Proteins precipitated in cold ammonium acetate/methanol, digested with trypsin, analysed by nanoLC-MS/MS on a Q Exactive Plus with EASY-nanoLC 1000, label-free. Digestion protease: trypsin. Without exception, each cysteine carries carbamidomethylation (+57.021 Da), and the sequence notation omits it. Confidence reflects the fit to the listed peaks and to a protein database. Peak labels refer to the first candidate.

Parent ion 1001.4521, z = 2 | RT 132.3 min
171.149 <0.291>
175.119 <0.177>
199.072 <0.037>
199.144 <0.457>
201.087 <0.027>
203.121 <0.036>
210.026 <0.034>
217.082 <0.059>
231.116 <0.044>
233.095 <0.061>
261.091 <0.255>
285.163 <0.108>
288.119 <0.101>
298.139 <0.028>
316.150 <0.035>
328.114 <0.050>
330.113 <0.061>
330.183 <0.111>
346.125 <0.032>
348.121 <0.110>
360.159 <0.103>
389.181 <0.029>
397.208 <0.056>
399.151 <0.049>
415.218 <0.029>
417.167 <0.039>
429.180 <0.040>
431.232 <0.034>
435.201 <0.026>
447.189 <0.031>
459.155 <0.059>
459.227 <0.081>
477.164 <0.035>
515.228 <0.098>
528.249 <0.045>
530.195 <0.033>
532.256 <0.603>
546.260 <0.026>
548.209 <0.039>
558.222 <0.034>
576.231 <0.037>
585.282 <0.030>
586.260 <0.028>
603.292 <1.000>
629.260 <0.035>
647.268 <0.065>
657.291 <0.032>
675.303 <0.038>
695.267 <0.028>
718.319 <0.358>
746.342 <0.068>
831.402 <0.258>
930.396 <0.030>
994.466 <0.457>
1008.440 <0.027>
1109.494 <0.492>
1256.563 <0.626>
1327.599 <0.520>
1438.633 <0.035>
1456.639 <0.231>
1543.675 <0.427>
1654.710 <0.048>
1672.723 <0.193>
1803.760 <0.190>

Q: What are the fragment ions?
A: 175.119 y1 +R; 435.201 y3 +ME; 532.256 y4 +P; 603.292 y5 +A; 718.319 y6 +D; 831.402 y7 +L; 994.466 y8 +Y; 1109.494 y9 +D; 1256.563 y10 +F; 1327.599 y11 +A; 1456.639 y12 +E; 1543.675 y13 +S; 1672.723 y14 +E; 1803.760 y15 +M; 199.144 b2 +VV; 330.183 b3 +M; 459.227 b4 +E; 546.260 b5 +S; 675.303 b6 +E; 746.342 b7 +A; 1008.440 b9 +FD; 515.228 y4-NH3; 585.282 y5-H2O; 586.260 y5-NH3; 1438.633 y12-H2O; 1654.710 y14-H2O; 528.249 b5-H2O; 657.291 b6-H2O; 171.149 a2; 431.232 a4; 199.072 ES-H2O internal; 201.087 EA internal; 203.121 VM-CO internal; 217.082 ES internal; 231.116 VM internal; 233.095 ME-CO internal; 261.091 ME internal; 288.119 SEA internal; 328.114 ESE-H2O internal; 330.113 MES-H2O internal; 346.125 ESE internal; 348.121 MES internal; 360.159 VME internal; 397.208 LDAP internal; 429.180 APME internal; 447.189 VMES internal; 477.164 MESE internal

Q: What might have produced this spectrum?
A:
1. VVMESEAFDYLDAPMER (prob. 0.99)